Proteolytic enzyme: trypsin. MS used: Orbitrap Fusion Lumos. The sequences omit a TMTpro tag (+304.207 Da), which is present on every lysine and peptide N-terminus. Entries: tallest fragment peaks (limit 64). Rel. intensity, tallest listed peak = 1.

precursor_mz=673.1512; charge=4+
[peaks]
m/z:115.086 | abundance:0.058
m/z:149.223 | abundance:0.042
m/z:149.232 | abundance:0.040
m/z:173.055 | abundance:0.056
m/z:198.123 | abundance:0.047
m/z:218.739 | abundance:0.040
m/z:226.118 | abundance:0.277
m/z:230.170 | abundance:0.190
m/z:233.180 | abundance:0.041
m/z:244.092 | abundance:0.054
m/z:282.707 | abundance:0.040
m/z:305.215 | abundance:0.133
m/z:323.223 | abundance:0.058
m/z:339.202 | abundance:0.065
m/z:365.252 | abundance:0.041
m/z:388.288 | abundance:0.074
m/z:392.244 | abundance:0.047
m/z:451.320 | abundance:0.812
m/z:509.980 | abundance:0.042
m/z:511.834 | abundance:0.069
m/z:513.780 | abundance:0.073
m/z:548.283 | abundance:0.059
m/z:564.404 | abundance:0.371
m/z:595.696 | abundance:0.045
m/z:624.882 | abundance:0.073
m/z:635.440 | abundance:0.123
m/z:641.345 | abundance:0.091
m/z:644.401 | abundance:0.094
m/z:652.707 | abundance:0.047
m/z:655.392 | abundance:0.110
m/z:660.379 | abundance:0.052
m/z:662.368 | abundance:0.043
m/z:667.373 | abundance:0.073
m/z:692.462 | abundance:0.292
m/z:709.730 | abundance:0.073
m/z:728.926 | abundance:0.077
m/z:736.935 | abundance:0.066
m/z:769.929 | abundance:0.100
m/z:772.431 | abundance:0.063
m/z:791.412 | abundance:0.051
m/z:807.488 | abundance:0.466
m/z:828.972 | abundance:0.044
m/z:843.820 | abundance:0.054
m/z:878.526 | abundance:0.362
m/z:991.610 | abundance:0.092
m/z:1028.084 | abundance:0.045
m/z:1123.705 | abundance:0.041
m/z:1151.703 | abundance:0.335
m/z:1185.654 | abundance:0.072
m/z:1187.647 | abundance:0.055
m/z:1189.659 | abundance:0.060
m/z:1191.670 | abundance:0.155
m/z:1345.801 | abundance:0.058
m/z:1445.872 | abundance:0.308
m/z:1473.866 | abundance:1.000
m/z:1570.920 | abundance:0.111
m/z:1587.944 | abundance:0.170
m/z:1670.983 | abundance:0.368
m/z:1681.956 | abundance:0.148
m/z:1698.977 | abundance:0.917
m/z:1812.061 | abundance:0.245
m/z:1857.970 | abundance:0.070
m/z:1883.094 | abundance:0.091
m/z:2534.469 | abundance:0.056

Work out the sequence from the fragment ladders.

Precursor m/z = 673.1512, charge = 4+, neutral mass = 2688.576 Da.

Reading the y ions from the C-terminus, with water plus a proton (19.018) as the start:
y1 451.320: +432.302 = K(+304.21)
y2 564.404: +113.084 = L/I
y3 635.440: +71.036 = A
y4 692.462: +57.022 = G
y5 807.488: +115.026 = perhaps D
y6 878.526: +71.038 = A
y7 991.610: +113.084 = L/I
Between the last y ion and the whole peptide (MH+): 1697.97 = residues not identified by this step

Beginning at a proton (1.007), read the b ions from the N-terminus:
b? 1151.703: +1150.696 = residues not identified by this step
b? 1345.801: +194.098 = a gap that could be G + H, or P + P
b? 1473.866: +128.065 = Q
b? 1570.920: +97.054 = P
b? 1698.977: +128.057 = Q
b? 1812.061: +113.084 = L/I
b? 1883.094: +71.033 = A

Putting the steps together: [gap 1150.696][gap 194.098]QPQLA[gap 115.026]GALK. This is not a full sequence. L = Leu or Ile.

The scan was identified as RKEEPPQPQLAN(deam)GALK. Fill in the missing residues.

1150.696 = (tmtpro)-RK(tmtpro)EE (calculated 1150.696)
194.098 = PP (calculated 194.106)
115.026 = N(deam) (calculated 115.027)
Peptide mass: 2688.574 Da (calculated).

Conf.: 99%
Peaks accounted for:
173.055: int. N(deam)G
198.123: int. PQ-CO
226.118: int. PQ
244.092: int. AN(deam)G
282.707: y2++
305.215: cleaved tag
339.202: int. PQL
451.320: y1
511.834: b3++
548.283: int. PPQPQ
564.404: y2
624.882: b5++
635.440: y3
692.462: y4
728.926: b7-NH3++
807.488: y5
878.526: y6
991.610: y7
1028.084: b13++
1123.705: a4
1151.703: b4
1345.801: b6
1445.872: a7
1473.866: b7
1570.920: b8
1670.983: a9
1681.956: b9-NH3
1698.977: b9
1812.061: b10
1883.094: b11